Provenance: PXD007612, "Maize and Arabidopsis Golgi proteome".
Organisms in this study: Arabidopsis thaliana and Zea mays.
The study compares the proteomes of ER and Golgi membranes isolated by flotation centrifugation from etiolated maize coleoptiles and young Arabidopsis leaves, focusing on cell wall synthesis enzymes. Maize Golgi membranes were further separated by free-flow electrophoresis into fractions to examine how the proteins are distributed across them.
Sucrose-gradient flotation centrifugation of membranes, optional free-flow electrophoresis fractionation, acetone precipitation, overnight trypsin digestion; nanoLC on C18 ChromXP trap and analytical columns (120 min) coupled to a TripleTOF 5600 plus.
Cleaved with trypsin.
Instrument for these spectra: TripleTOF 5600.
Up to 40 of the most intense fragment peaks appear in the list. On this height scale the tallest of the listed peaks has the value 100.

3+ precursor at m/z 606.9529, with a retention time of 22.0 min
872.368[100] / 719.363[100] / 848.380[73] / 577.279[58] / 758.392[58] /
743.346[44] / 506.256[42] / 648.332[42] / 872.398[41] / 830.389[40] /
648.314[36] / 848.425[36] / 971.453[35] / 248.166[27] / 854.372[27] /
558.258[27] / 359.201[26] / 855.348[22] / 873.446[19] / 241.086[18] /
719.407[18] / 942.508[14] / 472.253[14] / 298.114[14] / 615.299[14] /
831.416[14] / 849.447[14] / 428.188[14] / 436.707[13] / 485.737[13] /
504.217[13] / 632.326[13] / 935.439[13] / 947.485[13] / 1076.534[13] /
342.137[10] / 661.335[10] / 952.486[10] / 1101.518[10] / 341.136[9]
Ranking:
1) KDNAEGQEVEAAAEETK (99%)
Mods: none; Elemental formula: C73H119N21O33; Calculated mass: 1817.8279 Da; Matched intensity: 65%; Backbone bonds with an ion: 10 of 16
Peaks accounted for: b8 (872.368), y7 (719.363), y8 (848.380), y5 (577.279), b7 (743.346), y4 (506.256), y8-18 (830.389), y6 (648.314), b9 (971.453), y2 (248.166), b8-18 (854.372), b5 (558.258), y3-18 (359.201), b8-17 (855.348), b6 (615.299), b8-17^2 (428.188), b8^2 (436.707), y9 (947.485), y10 (1076.534), b3-17 (341.136)